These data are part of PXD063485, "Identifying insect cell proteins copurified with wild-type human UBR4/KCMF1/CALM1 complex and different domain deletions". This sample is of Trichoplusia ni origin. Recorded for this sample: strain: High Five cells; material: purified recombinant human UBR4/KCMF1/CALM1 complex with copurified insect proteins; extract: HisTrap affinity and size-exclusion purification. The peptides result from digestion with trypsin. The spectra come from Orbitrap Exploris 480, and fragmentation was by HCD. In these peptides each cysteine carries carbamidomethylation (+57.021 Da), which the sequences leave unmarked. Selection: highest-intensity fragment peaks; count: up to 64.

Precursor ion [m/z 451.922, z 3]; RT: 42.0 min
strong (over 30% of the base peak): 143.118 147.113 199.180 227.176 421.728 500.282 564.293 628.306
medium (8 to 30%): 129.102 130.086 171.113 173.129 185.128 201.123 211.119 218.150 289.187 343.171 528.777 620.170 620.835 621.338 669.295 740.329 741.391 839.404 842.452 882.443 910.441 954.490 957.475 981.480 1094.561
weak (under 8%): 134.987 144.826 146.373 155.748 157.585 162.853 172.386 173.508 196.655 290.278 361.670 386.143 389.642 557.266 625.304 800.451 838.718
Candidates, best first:
1) LLAVDARDPNAAK - 0.99
PTMs: none
Elemental formula: C58H100N18O19
Explained intensity: 66%
Bonds covered: 9 of 12
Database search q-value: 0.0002
From protein: Inorganic pyrophosphatase (LOC113500459, A0A7E5W8Q6)
Position in protein: 205-217
Taxon: Trichoplusia ni
Fragment annotation: a2 = 199.180; y11 2+ = 564.293; y5 = 500.282; y8 2+ = 421.728; y1 = 147.113; internal-AV-CO = 143.118; b2 = 227.176; y1-H2O = 129.102; y12 2+ iso1 = 621.338; y2 = 218.150; y1-NH3 = 130.086; y12 2+ = 620.835; y10 2+ = 528.777; y9 = 957.475; y8 = 842.452; internal-AV = 171.113; internal-DAR = 343.171; y3 = 289.187; y2-NH3 = 201.123; internal-LA = 185.128